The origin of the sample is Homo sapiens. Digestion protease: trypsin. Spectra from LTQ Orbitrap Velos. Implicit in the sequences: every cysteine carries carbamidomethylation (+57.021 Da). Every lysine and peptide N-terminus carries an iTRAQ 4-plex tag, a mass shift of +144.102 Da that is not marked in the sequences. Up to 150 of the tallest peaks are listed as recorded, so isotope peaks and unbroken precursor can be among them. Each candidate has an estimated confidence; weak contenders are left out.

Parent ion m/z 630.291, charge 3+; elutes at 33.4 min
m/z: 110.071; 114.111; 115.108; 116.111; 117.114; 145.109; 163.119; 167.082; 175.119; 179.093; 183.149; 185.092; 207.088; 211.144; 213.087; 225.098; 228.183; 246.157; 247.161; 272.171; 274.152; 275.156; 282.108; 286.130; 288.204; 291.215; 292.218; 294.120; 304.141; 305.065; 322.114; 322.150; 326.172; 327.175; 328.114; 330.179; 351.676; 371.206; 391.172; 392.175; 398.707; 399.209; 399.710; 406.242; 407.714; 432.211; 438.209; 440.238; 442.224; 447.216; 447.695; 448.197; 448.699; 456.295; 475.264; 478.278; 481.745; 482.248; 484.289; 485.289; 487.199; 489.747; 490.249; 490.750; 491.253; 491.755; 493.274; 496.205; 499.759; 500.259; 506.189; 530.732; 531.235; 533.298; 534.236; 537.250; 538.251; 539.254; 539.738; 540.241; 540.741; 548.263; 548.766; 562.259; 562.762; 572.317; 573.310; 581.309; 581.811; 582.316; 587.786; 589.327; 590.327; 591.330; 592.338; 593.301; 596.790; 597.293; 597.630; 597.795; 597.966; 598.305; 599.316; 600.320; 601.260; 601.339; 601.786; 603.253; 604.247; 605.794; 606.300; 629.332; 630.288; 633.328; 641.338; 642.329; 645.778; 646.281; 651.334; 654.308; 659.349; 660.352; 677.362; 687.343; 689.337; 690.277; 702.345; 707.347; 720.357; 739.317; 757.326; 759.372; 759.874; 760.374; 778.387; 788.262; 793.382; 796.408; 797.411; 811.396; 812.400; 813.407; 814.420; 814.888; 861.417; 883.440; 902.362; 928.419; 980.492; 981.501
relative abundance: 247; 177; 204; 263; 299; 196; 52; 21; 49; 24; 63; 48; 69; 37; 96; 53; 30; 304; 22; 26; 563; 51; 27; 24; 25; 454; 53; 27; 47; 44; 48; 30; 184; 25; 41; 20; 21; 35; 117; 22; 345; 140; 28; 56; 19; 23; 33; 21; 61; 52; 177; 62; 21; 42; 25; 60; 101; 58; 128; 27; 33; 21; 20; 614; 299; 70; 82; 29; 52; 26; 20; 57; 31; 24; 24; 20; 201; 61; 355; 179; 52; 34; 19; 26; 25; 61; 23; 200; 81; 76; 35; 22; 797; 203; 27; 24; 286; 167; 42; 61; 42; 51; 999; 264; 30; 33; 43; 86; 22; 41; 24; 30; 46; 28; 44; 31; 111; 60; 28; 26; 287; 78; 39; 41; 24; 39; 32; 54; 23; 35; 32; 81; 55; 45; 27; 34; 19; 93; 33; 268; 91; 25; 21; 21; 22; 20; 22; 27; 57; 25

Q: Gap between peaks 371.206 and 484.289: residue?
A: Subtraction gives 113.083, which matches the residue mass of leucine or isoleucine (L/I) (113.084).

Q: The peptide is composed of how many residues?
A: Number of residues: 14.

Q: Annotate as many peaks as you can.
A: y1 +K (291.215), y2 +D (406.242), y3 +S (493.274), y4 +P (590.327), y5 +S[Phospho] (757.326), y6++ +H (447.695), y8++ +PS (539.738), y10++ +PD (645.778), b1 +E (274.152), b2 +P (371.206), b3 +L (484.289), b4 +D (599.316), b6 +PD (811.396), y3-H2O (475.264), y4-H2O (572.317), y5-H3PO4 (659.349), y5-H2O (739.317), y5-H3PO4++ (330.179), y6-H3PO4 (796.408), y6-H3PO4++ (398.707), y7-H3PO4 (883.440), y7-H3PO4++ (442.224), y8-H3PO4 (980.492), y8-H3PO4++ (490.750), y8-H2O++ (530.732), y9-H3PO4++ (548.263), y10-H3PO4++ (596.790), y11-H3PO4++ (654.308), y13-H3PO4++ (759.372), b4-H2O (581.309), b6-H2O (793.382), a1 (246.157), a3 (456.295), parent+++ (630.288), internal-PS-H2O (167.082), internal-PL-CO (183.149), internal-PS (185.092), internal-SH-H2O (207.088), internal-PL (211.144), internal-DP (213.087), internal-SH (225.098), internal-PSH-H2O (304.141), internal-HS[Phospho] (305.065), internal-PSH (322.150), internal-PLD (326.172), internal-DPD (328.114), internal-PDPSH (534.236), internal-PLDPD (538.251), imm. H (110.071), tag ion (145.109), reporter (114.111), reporter (115.108), reporter (116.111), reporter (117.114), a1 isotope (247.161), b1 isotope (275.156), y1 isotope (292.218), internal-PLD isotope (327.175), y6-H3PO4++ isotope (399.209), y6-H3PO4++ 2nd isotope (399.710), y6++ isotope (448.197), y6++ 2nd isotope (448.699), b3 isotope (485.289), y8-H3PO4++ isotope (491.253), y8-H3PO4++ 2nd isotope (491.755), y8-H2O++ isotope (531.235), internal-PLDPD isotope (539.254), y8++ isotope (540.241), y8++ 2nd isotope (540.741), y9-H3PO4++ isotope (548.766), b4-H2O isotope (582.316), y4 isotope (591.330), y4 2nd isotope (592.338), y10-H3PO4++ isotope (597.293), y10-H3PO4++ 2nd isotope (597.795), y10-H3PO4++ 3rd isotope (598.305), b4 isotope (600.320), y10++ isotope (646.281), y5-H3PO4 isotope (660.352), y13-H3PO4++ isotope (759.874), y13-H3PO4++ 2nd isotope (760.374), y6-H3PO4 isotope (797.411), b6 isotope (812.400), b6 2nd isotope (813.407), b6 3rd isotope (814.420), y8-H3PO4 isotope (981.501)

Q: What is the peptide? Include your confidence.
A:
- EPLDPDPSHS[Phospho]PSDK 99%

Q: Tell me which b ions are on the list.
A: b1, b2, b3, b4 and b6.